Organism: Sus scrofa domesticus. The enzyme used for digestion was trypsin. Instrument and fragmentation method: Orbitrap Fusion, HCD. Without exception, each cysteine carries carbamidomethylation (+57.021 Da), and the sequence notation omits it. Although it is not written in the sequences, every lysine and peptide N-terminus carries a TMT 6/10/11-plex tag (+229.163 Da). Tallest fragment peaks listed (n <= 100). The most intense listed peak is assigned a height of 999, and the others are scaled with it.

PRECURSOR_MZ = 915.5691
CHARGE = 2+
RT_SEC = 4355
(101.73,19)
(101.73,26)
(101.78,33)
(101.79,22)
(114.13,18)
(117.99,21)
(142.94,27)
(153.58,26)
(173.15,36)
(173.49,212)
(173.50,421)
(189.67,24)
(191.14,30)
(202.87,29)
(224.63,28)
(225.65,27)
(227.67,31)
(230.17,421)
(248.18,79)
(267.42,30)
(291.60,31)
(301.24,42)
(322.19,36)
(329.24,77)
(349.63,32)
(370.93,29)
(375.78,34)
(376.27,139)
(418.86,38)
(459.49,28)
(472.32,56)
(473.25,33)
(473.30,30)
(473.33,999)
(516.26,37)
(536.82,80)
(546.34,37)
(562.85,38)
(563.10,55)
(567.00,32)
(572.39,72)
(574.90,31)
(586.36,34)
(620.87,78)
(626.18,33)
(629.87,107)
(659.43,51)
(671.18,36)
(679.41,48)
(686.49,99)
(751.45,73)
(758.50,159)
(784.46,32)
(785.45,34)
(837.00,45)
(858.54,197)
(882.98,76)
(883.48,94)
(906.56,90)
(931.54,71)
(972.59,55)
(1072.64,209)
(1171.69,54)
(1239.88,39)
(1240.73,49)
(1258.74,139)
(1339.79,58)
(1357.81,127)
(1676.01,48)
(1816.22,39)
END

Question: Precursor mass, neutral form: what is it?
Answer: The calculation (m/z − 1.00728) × 2 returns 1829.124 Da.

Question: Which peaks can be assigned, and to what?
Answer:
230.17  cleaved tag
301.24  a1
329.24  b1
376.27  y1
473.33  y2
536.82  b6^2+
572.39  y3
586.36  b7^2+
620.87  b8-H2O^2+
629.87  b8^2+
659.43  y4
679.41  b9^2+
686.49  b2
751.45  y10^2+
758.50  y5
858.54  b4
906.56  precursor-H2O^2+
972.59  y7
1072.64  b6
1240.73  b8-H2O
1258.74  b8
1339.79  b9-H2O
1357.81  b9

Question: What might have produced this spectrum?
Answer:
1. VKGDVDVSVPK, probability 99%

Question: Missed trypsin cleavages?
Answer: Cleavage was missed after K2, for a total of 1.

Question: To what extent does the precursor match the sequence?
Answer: Against the calculated m/z of 915.5688, the error is +0.3 ppm.

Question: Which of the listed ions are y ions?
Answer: y1, y2, y3, y4, y5, y7 and y10.

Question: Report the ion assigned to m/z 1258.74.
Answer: mz=1258.74; ion=b8; description=the first 8 residues (VKGDVDVS), charge 1+